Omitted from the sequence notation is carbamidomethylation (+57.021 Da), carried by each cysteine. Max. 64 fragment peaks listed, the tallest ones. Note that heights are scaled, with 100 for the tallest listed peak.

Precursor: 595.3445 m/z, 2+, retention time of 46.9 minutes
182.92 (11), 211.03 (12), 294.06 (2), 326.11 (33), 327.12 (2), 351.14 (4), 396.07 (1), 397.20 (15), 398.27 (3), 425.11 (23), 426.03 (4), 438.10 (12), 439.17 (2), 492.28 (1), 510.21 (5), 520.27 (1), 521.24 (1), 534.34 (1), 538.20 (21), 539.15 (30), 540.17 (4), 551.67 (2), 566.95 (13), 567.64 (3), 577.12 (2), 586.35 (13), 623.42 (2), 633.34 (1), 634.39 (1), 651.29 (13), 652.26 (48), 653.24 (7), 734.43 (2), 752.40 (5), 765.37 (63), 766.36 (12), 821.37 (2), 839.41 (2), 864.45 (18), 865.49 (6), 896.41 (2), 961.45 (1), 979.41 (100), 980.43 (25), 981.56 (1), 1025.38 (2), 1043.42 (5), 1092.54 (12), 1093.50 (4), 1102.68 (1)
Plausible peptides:
1. PLDVLLTSGFK - 99%
Backbone bonds with an ion: 10 of 10; Precursor neutral mass: 1188.674 Da
Peak labels: 294.06 is y2; 351.14 is y3; 438.10 is y4; 539.15 is y5; 652.26 is y6; 765.37 is y7; 864.45 is y8; 979.41 is y9; 1092.54 is y10; 211.03 is b2; 326.11 is b3; 425.11 is b4; 538.20 is b5; 651.29 is b6; 752.40 is b7; 839.41 is b8; 896.41 is b9; 1043.42 is b10; 961.45 is y9-H2O; 821.37 is b8-H2O; 1025.38 is b10-H2O; 182.92 is a2; 397.20 is a4; 510.21 is a5; 623.42 is a6; 586.35 is precursor-H2O^2; 426.03 is b4+i; 439.17 is y4+i; 540.17 is y5+i; 653.24 is y6+i; 766.36 is y7+i; 865.49 is y8+i; 980.43 is y9+i; 1093.50 is y10+i

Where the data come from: Synthetic tryptic peptide pools, 1 h LC gradient, Orbitrap Fusion Lumos, DDA with HCD, ion trap CID, ETD fragmentation methods. Fragmentation mode: CID. Fragment tolerance: 0.5 m/z. Sample: chemically synthesised peptides.